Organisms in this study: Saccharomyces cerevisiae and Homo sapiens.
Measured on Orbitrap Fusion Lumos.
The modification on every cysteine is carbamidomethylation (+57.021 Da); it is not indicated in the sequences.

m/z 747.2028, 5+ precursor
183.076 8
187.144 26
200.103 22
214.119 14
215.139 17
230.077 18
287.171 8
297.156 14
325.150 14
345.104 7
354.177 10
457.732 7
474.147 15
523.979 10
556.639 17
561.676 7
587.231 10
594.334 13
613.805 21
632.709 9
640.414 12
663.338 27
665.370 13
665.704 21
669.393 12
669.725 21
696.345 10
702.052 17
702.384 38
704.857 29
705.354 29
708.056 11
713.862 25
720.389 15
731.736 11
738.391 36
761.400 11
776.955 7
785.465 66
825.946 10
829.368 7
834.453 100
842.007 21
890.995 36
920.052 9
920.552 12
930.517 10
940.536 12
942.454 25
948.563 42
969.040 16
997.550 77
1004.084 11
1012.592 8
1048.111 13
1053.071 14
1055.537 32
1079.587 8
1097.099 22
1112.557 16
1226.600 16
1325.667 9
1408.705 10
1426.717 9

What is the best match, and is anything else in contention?
NDDELNKLLGNVTIAQGGVLPNIHQNLLPKKS[Phospho]AK (almost certain)

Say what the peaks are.
738.391 is y6 | 834.453 is y14++ | 556.639 is y14+++ | 890.995 is y15++ | 594.334 is y15+++ | 940.536 is y16++ | 969.040 is y17++ | 997.550 is y18++ | 665.370 is y18+++ | 708.056 is y19+++ | 1097.099 is y20++ | 731.736 is y20+++ | 230.077 is b2 | 345.104 is b3 | 474.147 is b4 | 587.231 is b5 | 829.368 is b7 | 942.454 is b8 | 1055.537 is b9 | 1112.557 is b10 | 1226.600 is b11 | 613.805 is b11++ | 1325.667 is b12 | 663.338 is b12++ | 1426.717 is b13 | 713.862 is b13++ | 287.171 is y3-H3PO4 | 640.414 is y6-H3PO4 | 785.465 is y14-H3PO4++ | 825.946 is y14-NH3++ | 842.007 is y15-H3PO4++ | 920.052 is y17-H3PO4++ | 948.563 is y18-H3PO4++ | 1012.592 is y19-H3PO4++ | 1053.071 is y19-NH3++ | 1048.111 is y20-H3PO4++ | 1408.705 is b13-H2O | 704.857 is b13-H2O++ | 705.354 is b13-NH3++ | 761.400 is b14-H2O++ | 187.144 is TI-CO internal | 200.103 is AQ internal | 214.119 is NV internal | 215.139 is TI internal | 665.704 is y18+++ iso1 | 920.552 is y17-H3PO4++ iso1